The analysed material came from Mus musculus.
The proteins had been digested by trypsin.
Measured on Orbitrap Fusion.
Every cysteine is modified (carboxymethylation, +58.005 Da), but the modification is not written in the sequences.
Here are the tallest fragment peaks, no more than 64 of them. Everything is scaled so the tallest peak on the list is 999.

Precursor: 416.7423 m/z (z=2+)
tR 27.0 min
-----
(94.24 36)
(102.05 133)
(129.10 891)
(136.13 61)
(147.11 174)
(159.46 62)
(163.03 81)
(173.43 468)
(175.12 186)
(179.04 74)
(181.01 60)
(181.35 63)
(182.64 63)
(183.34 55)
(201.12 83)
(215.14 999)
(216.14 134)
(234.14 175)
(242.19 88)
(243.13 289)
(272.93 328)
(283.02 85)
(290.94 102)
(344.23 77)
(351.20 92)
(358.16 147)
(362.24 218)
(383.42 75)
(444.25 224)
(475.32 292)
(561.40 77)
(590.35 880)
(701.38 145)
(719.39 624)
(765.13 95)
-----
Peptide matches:
#1 LEDLKSK 0.75
#2 IEDLKSK 0.25
Assigned peaks, taking the likeliest candidate:
y1	147.11
y2	234.14
y3	362.24
y4	475.32
y5	590.35
y6	719.39
b2	243.13
b3	358.16
y1-H2O	129.10
y3-H2O	344.23
y6-H2O	701.38
y6-H2O²⁺	351.20
a2	215.14
internal-LK	242.19
internal-DLKS	444.25
imm. E	102.05